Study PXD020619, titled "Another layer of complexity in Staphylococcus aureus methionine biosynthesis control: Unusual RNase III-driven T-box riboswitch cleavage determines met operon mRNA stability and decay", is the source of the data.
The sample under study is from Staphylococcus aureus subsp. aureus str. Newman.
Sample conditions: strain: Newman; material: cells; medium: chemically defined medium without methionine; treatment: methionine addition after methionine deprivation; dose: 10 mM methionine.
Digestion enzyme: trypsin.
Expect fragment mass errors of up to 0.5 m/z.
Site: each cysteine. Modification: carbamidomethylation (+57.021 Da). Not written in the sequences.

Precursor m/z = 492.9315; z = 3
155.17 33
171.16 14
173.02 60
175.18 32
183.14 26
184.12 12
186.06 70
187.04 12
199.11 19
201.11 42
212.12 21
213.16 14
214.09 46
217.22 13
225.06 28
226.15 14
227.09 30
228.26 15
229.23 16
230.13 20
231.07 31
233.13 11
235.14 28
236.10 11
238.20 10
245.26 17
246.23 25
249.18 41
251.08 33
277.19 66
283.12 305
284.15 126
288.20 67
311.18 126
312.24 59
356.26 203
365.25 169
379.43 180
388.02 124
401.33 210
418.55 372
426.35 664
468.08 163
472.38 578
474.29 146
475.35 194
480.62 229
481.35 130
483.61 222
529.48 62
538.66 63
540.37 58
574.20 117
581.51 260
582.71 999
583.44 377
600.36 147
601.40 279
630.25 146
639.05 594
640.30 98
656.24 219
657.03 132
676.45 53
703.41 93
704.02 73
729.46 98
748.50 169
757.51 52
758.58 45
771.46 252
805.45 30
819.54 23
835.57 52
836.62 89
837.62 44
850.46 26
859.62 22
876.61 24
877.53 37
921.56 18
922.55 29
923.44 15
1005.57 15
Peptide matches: {"AEDRKEFEALLR": "99%"}
Monoisotopic mass: 1475.7732 Da | Explained intensity: 42% | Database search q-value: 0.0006 | Protein: Carbamoyl phosphate synthase large chain (carB, A6QGA4) | Position in protein: 664-675 | Neutral mass: 1475.773 Da | Order taken from the database: R4-K5
Ion assignments:
426.35: y10^3+
639.05: y10^2+
472.38: y4
583.44: y5-H2O
601.40: y5
581.51: y9^2+
401.33: y3
356.26: b6-H2O^2+
365.25: b6^2+
748.50: y6
600.36: b5
388.02: y9^3+
729.46: b6
703.41: y11^2+
201.11: b2
877.53: y7
175.18: y1
183.14: b2-H2O
876.61: b7